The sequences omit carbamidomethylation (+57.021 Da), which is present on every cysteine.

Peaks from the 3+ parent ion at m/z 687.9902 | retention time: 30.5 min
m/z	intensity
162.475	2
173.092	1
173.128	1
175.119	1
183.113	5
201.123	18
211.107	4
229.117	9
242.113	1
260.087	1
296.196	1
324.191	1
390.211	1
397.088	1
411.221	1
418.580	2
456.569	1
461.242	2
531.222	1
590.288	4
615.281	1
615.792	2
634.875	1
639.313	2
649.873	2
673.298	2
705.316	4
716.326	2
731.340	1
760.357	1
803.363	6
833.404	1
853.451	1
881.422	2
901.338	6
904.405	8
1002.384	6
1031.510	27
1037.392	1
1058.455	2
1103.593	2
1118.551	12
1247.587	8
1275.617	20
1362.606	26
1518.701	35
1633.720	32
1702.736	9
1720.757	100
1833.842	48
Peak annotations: y1 at 175.119, y3 at 390.211, y4 at 461.242, y5 at 590.288, y6 at 705.316, y7 at 833.404, y9 at 1031.510, y10 at 1118.551, y11 at 1247.587, y12 at 1362.606, y13(2+) at 731.340, y14 at 1518.701, y15 at 1633.720, y16 at 1720.757, y17 at 1833.842, b2 at 229.117, y11-18(2+) at 615.281, y11-17(2+) at 615.792, y12-17(2+) at 673.298, y16-18 at 1702.736, b2-18 at 211.107, b3-18 at 324.191, b4-18 at 411.221, a2 at 201.123, internal-SN[+0.9840]G at 260.087
Possible peptides:
- EVISN[+0.9840]GVDESPTKDEASQR (prob. 90%)
Molecular formula: C83H136N24O37
Calculated mass: 2060.9498 Da
Precursor error: -0.5 ppm
Share of listed intensity explained: 81%
Backbone bonds with an ion: 15 of 18
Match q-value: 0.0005
Protein match: Neurofilament medium polypeptide-like (LOC113064186, A0A6P6M1L2)
Observed mass: 2060.949 Da

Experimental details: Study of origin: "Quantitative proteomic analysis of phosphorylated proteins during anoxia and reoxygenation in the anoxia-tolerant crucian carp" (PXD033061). The material is from Carassius carassius. Conditions of this sample: material: brain; extract: phosphopeptides (TiO2 enrichment). Peptides were produced with trypsin as the protease. Recorded on Q Exactive.